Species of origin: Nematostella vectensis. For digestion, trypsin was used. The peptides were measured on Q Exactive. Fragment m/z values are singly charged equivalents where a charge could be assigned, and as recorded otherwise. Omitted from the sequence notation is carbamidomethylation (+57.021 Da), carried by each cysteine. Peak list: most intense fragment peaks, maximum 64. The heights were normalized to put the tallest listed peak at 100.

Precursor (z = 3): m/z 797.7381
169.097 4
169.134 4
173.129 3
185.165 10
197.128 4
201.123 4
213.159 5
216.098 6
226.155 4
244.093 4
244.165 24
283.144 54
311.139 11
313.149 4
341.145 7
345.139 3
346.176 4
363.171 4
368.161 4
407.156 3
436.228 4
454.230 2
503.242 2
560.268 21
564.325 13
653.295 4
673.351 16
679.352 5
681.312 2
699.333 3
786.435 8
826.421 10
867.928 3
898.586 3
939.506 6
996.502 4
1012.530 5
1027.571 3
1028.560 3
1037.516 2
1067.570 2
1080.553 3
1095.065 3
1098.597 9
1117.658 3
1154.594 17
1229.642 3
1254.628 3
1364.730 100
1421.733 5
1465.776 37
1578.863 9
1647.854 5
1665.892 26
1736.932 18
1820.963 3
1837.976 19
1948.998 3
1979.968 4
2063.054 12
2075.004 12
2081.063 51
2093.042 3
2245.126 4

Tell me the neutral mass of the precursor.
That works out to 2390.192 Da: (m/z − 1.00728) × 3.

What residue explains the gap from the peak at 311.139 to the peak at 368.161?
The gap amounts to 57.022; the matching residue is glycine (G) at residue mass 57.021.

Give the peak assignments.
436.23 [y3+ +FNR]; 564.33 [y4+ +K]; 679.35 [y5+ +D]; 826.42 [y6+ +F]; 939.51 [y7+ +L]; 1067.57 [y8+ +Q]; 1154.59 [y9+ +S]; 1364.73 [y11+ +PL]; 1465.78 [y12+ +T]; 1578.86 [y13+ +L]; 1665.89 [y14+ +S]; 1736.93 [y15+ +A]; 1837.98 [y16+ +T]; 1012.53 [y18++ +GE]; 2081.06 [y19+ +G]; 311.14 [b2+ +FY]; 368.16 [b3+ +G]; 1820.96 [y16-NH3+]; 1949.00 [y17-H2O+]; 2063.05 [y19-H2O+]; 283.14 [a2+]; 173.13 [SL-CO internal]; 201.12 [SL internal]; 216.10 [SQ internal]; 244.09 [GGE internal]; 345.14 [GGET internal]; 407.16 [YGGE internal]

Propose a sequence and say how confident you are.
FYGGETASLTPLSQLFDKFNR
Probability correct: 0.99

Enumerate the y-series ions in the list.
y3, y4, y5, y6, y7, y8, y9, y11, y12, y13, y14, y15, y16, y18 and y19.

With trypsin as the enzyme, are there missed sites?
Cleavage did not occur after K18; the total is 1.

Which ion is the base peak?
The peak at m/z 1364.730 is assigned to y11+, which represents the last 11 residues (PLSQLFDKFNR), charge 1+.

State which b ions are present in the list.
b2 and b3.